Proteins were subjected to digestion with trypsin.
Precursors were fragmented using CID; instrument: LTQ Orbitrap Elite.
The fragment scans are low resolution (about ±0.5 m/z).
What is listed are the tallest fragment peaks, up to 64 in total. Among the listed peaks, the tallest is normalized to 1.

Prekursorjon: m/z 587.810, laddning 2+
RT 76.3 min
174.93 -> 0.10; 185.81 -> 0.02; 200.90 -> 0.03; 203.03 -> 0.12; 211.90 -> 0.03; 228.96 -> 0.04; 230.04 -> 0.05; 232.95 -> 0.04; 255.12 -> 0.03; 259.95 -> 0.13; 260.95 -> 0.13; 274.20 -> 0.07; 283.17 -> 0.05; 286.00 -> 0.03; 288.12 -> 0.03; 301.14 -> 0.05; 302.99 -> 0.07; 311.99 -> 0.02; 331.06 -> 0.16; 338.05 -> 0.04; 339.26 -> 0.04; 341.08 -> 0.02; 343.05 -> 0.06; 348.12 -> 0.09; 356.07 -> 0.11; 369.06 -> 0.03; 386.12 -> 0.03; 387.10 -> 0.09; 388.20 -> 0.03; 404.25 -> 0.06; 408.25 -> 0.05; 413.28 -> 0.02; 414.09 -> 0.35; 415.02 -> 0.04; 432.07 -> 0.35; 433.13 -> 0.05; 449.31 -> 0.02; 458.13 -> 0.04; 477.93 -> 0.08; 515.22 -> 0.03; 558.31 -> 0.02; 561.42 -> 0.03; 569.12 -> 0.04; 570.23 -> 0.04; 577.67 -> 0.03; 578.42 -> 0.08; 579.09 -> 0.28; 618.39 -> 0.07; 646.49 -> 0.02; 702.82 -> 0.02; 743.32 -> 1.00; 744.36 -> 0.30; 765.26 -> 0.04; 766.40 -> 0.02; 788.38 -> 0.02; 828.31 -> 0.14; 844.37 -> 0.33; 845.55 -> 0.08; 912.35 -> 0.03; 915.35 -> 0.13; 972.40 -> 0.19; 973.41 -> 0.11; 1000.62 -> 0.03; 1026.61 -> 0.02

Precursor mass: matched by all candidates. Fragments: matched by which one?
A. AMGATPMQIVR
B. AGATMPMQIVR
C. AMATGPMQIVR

AMGATPMQIVR, candidate A. Count the b and y ions that match: 16 for A, 10 for B and 11 for C.

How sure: 99%
Fragment matches: 174.93 -> y_1 or a_2; 203.03 -> b_2; 259.95 -> b_3; 274.20 -> y_2; 302.99 -> a_4; 331.06 -> b_4; 369.06 -> y_3-H2O; 387.10 -> y_3; 388.20 -> y_3 M+1; 414.09 -> b_5-H2O; 415.02 -> b_5-H2O M+1; 432.07 -> b_5; 433.13 -> b_5 M+1; 458.13 -> y_8²⁺; 515.22 -> y_4; 743.32 -> y_6; 744.36 -> y_6 M+1; 788.38 -> b_8; 844.37 -> y_7; 845.55 -> y_7 M+1; 915.35 -> y_8; 972.40 -> y_9; 973.41 -> y_9 M+1